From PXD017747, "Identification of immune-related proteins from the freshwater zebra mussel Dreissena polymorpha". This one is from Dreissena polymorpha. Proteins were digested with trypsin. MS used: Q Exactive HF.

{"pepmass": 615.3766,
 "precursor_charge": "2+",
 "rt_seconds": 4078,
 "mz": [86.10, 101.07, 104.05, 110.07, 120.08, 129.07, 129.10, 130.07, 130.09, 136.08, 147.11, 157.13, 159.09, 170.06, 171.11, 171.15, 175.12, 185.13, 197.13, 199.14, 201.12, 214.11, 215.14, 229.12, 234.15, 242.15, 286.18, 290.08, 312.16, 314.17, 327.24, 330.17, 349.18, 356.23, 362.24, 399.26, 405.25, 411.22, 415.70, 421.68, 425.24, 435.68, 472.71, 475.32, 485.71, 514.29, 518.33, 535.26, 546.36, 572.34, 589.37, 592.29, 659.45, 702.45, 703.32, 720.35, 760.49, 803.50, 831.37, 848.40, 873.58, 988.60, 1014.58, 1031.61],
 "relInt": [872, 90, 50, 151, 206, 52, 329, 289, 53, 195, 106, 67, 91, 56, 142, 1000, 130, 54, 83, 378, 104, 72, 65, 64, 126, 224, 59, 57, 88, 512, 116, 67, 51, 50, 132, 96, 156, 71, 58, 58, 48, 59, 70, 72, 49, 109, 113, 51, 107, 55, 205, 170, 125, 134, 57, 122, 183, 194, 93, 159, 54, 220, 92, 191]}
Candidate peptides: {"VVDLTLAIK[Carbamyl]SK": 0.90}
Molecular formula: C55H100N14O17
Theoretical neutral mass: 1228.7391 Da
Mass error: -0.4 ppm
Matched intensity: 57%
Cleavages seen: 9 of 10
Precursor neutral mass: 1228.739 Da
Residues the ladder does not order: none
Annotation:
* 86.10 = L/I immonium
* 129.10 = y1-H2O
* 130.09 = y1-NH3
* 147.11 = y1
* 157.13 = internal-LA-CO
* 171.15 = a2
* 185.13 = internal-LA
* 197.13 = internal-LT-H2O
* 199.14 = b2
* 201.12 = internal-DL-CO
* 215.14 = internal-LT
* 229.12 = internal-DL
* 234.15 = y2
* 286.18 = a3
* 312.16 = internal-DLT-H2O
* 314.17 = b3
* 330.17 = internal-DLT
* 356.23 = internal-AIK[Carbamyl]
* 399.26 = internal-LTLA
* 405.25 = y3
* 518.33 = y4
* 572.34 = y5-NH3
* 589.37 = y5
* 702.45 = y6
* 803.50 = y7
* 1014.58 = y9-NH3
* 1031.61 = y9